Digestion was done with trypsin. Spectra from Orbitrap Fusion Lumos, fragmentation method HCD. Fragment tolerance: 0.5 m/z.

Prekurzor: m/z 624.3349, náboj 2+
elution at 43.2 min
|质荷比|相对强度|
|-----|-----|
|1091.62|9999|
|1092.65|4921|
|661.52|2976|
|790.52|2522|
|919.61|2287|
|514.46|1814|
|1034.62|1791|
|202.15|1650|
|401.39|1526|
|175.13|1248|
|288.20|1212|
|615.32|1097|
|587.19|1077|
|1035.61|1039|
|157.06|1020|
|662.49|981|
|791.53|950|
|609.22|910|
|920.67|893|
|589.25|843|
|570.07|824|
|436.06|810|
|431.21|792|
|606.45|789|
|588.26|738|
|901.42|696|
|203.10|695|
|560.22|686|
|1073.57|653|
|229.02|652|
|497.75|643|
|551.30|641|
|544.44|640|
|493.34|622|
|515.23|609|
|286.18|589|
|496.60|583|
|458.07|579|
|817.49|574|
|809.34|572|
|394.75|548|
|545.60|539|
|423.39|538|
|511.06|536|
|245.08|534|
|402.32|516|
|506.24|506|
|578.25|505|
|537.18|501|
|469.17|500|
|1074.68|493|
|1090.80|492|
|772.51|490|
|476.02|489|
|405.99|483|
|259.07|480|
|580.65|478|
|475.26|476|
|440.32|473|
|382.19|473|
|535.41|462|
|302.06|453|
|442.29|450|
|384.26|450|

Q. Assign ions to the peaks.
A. 175.13 -> y1, 288.20 -> y2, 401.39 -> y3, 514.46 -> y4, 661.52 -> y5, 790.52 -> y6, 919.61 -> y7, 1034.62 -> y8, 1091.62 -> y9, 157.06 -> b1, 587.19 -> b5, 384.26 -> y3-NH3, 772.51 -> y6-H2O, 440.32 -> b4-H2O, 615.32 -> precursor-H2O^2+, 402.32 -> y3 isotope, 662.49 -> y5 isotope, 791.53 -> y6 isotope, 920.67 -> y7 isotope, 1035.61 -> y8 isotope, 1092.65 -> y9 isotope

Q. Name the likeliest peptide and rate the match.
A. [+43.0058]-IGDEEFLIIR
Confidence: good
Other contenders: -

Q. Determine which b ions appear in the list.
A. b1 and b5.

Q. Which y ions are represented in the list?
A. y1, y2, y3, y4, y5, y6, y7, y8 and y9.

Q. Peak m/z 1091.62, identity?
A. The signal at m/z 1091.62 is annotated y9: the last 9 residues (GDEEFLIIR), charge 1+.